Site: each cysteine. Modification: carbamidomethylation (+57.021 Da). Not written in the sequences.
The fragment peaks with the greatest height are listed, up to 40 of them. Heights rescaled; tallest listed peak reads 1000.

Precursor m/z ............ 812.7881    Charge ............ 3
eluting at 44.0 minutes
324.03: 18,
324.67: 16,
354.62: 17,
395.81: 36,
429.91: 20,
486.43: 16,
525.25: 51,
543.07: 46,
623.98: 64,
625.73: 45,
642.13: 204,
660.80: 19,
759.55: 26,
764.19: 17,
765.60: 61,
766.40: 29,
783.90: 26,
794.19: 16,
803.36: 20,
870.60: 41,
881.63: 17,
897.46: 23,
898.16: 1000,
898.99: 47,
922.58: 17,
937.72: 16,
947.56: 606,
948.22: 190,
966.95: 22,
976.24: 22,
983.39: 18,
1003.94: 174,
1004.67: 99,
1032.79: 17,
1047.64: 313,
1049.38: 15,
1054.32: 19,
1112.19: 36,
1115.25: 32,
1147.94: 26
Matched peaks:
y18^2: 898.16
y19^2: 947.56
y21^2: 1047.64
b7: 642.13
y20^2: 1003.94
y23^3: 765.60
b6: 543.07
y23^2: 1147.94
b21-18^2: 966.95
b21^2: 976.24
Likeliest peptide: AAAESIVPNTTGAAKAIGDVLPELK (strong)
Modifications: none; Bonds covered: 6 of 24; Source protein: Glyceraldehyde-3-phosphate dehydrogenase (C8U37_105161, A0A2T5IN64); Protein positions: 201-225; Protein's organism: Trichococcus patagoniensis; Neutral mass: 2435.342 Da

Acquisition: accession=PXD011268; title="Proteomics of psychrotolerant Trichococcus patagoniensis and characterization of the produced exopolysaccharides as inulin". Sample organism: Trichococcus patagoniensis. Conditions of this sample: strain: DSM 18806T; material: cells; treatment: growth at 0 °C; extract: French press lysate, in-gel tryptic digest; fraction: gel slice c. Digestion protease: trypsin. Setup: LTQ Orbitrap, CID. Fragment masses are of low resolution, good to about 0.5 m/z.